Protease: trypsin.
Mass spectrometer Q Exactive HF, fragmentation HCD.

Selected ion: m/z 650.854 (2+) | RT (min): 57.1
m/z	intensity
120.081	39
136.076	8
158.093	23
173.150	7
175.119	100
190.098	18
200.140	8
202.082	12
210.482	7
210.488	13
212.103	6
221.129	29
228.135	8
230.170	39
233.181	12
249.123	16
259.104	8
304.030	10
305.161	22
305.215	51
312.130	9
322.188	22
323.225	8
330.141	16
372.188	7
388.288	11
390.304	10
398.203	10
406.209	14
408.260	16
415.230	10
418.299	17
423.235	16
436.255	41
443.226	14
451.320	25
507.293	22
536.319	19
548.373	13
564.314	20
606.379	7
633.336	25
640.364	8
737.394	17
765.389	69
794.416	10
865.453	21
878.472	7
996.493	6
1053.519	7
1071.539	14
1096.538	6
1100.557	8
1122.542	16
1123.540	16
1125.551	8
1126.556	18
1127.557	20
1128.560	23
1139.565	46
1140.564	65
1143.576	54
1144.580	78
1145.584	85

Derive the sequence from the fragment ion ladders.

Neutral mass 1299.693 Da (precursor m/z 650.854, 2+).

The y ladder begins at 19.018 (water plus a proton) and is read from the C-terminus:
y1 175.119: +156.101 = R
y2 322.188: +147.069 = F
y3 423.235: +101.047 = T
y4 536.319: +113.084 = L/I
y6 737.394: +201.075 = a mass that would fit N + S
y7 794.416: +57.022 = G
y8 865.453: +71.037 = A
Gap between the last y ion and the whole peptide (MH+): 435.25 = M with the terminal +304.21

b series | from N-terminus | start H+ (1.007):
b1 436.255: +435.248 = M with the terminal +304.21
b2 507.293: +71.038 = A
b3 564.314: +57.021 = G
b5 765.389: +201.075 = a mass that would fit N + S
b6 878.472: +113.083 = L/I
From the last b ion to the whole peptide (MH+ - H2O): 404.22 = residues left unassigned

What the steps support is [TMTpro]-MAG(201.075 Da)LTFR; they leave the rest open. L = Leu or Ile.

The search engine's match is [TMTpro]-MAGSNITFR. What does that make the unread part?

SN accounts for the 201.075 gap (calc. 201.075).
The whole peptide comes to 1299.693 Da, against 1299.693 measured.

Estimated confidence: 99%
Peak annotations: y1 at 175.119, y2 at 322.188, y3 at 423.235, y4 at 536.319, y6 at 737.394, y7 at 794.416, y8 at 865.453, b1 at 436.255, b2 at 507.293, b3 at 564.314, b5 at 765.389, b6 at 878.472, y1-NH3 at 158.093, y2-NH3 at 305.161, y3-NH3 at 406.209, b4-H2O at 633.336, a1 at 408.260, internal GSN at 259.104, internal AGSN at 330.141, internal GSNI at 372.188, immonium F at 120.081, intact tag at 305.215